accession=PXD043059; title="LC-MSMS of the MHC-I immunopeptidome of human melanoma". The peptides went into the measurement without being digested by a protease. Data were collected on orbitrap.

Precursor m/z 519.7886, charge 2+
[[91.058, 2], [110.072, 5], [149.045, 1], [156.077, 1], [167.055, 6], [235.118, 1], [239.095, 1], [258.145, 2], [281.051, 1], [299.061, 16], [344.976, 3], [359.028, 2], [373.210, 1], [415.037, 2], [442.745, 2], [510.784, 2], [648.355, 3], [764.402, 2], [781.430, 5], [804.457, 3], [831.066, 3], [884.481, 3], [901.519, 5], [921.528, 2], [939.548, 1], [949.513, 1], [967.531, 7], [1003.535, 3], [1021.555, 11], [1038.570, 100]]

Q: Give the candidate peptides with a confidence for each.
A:
  HPRHPRPAA (firm)

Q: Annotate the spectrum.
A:
1038.570,p
110.072,H immonium
781.430,b6
901.519,y8
648.355,y6
804.457,y7
884.481,y8-NH3
510.784,p-H2O^2
442.745,y8-NH3^2
258.145,y3
764.402,b6-NH3
921.528,a8
235.118,b2
949.513,b8
373.210,b3-H2O

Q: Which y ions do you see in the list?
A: y3, y6, y7 and y8.